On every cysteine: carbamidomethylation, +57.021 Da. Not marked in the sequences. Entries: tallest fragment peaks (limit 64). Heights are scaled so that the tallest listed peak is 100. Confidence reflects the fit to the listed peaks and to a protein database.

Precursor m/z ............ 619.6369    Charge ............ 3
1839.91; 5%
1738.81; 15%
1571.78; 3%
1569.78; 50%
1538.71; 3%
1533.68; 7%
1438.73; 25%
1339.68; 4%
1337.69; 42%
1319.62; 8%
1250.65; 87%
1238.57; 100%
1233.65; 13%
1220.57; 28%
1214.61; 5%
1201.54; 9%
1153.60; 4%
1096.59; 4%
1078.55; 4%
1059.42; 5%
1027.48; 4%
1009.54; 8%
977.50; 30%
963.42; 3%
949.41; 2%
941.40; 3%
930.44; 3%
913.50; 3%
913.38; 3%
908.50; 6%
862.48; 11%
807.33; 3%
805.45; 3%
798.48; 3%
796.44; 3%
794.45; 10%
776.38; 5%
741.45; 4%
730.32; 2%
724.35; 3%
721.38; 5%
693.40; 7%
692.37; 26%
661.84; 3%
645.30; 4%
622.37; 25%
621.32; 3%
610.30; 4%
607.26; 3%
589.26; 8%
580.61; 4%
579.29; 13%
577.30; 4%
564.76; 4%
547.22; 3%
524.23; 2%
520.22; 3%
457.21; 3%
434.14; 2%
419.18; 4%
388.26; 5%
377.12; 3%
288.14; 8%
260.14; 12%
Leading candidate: TWMTSPGSTNTAPHGALK
Confidence in the match: 99%
Other possibilities: none
PTMs: none; Elemental formula: C80H125N23O26S; Monoisotopic mass: 1855.8887 Da; Error: +0.1 ppm; Matched intensity: 48%; Bond coverage: 12 of 17; Precursor neutral mass: 1855.889 Da; Specificity: one end was not made by the enzyme; Residues the ladder does not order: T1-W2, P13-H14, G15-K18
Fragment annotation: 260.14: a2; 288.14: b2; 388.26: y4; 419.18: b3; 520.22: b4; 577.30: y12^2; 607.26: b5; 622.37: y6; 693.40: y7; 776.38: y16-18^2; 794.45: y8; 908.50: y9; 949.41: b9; 1009.54: y10; 1096.59: y11; 1153.60: y12; 1250.65: y13; 1337.69: y14; 1438.73: y15; 1569.78: y16; 1738.81: y17-17

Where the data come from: The origin of the sample is Phytophthora nicotianae. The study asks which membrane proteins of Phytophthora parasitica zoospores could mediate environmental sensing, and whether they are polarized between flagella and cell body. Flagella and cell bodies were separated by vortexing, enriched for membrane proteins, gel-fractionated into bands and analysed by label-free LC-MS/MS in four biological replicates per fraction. The sample: material: zoospore flagella membrane fraction; time: zoospore stage; medium: V8 liquid medium, then 2% water agar for 7 days, zoospores released in water; extract: membrane-enriched (Mem-PER), SDS-PAGE gel band in-gel tryptic digest. Protease for the digest: trypsin. Recorded on timsTOF Pro.